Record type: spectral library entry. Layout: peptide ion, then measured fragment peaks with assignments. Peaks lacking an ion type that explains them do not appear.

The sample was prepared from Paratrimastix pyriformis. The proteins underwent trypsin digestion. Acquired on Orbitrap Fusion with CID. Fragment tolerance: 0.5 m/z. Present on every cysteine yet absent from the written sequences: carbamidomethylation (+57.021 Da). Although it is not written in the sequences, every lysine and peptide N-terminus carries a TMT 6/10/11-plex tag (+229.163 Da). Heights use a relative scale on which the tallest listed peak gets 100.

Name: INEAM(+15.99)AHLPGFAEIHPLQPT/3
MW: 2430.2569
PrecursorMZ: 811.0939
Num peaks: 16
507.02 47 b7(2+)
555.35 8 y5
556.34 3 y5 13C
563.46 53 b8(2+)
586.33 3 b3
739.27 100 b18(3+)
779.11 11 y14(2+)
786.45 3 b5-18
870.76 14 b14(2+)
875.43 7 b6
876.37 5 b6 13C
938.89 12 b15(2+)
1012.56 4 b7
1044.48 10 b17(2+)
1125.70 5 b8
1306.84 24 y12
Match confidence: secure, 99%

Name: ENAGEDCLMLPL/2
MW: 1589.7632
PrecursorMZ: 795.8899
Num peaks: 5
229.27 82 y2
342.24 25 y3
730.45 12 b5
1249.70 28 b9
1362.79 100 b10
Match confidence: secure, 98%